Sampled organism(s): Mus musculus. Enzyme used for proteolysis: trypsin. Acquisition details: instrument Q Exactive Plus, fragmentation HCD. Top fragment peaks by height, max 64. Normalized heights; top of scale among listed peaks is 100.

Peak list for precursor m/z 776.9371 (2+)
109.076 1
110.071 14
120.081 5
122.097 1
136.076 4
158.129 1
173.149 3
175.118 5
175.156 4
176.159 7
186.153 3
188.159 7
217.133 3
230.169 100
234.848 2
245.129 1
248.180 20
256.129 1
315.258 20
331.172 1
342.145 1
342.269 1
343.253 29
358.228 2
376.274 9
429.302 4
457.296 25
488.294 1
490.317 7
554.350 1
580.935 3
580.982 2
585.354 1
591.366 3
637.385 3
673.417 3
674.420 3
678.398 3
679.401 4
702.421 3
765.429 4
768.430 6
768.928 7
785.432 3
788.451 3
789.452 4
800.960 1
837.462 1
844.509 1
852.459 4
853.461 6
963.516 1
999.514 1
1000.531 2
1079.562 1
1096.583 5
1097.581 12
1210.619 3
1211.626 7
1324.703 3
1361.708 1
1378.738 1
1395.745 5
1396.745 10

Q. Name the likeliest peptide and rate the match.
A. [+229.1629]-INPFSSSTNK[+229.1629], very high

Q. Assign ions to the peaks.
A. 376.274: y1; 490.317: y2; 591.366: y3; 678.398: y4; 765.429: y5; 852.459: y6; 999.514: y7; 1096.583: y8; 1210.619: y9; 343.253: b1; 457.296: b2; 554.350: b3; 788.451: b5; 1079.562: y8-NH3; 315.258: a1; 429.302: a2; 768.430: precursor-NH3^2; 120.081: F immonium; 230.169: tag ion; 768.928: precursor-NH3^2 isotope

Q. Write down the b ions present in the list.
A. b1, b2, b3 and b5.

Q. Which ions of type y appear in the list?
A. y1, y2, y3, y4, y5, y6, y7, y8 and y9.

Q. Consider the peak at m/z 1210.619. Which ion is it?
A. mz=1210.619; ion=y9; description=the last 9 residues (NPFSSSTNK), charge 1+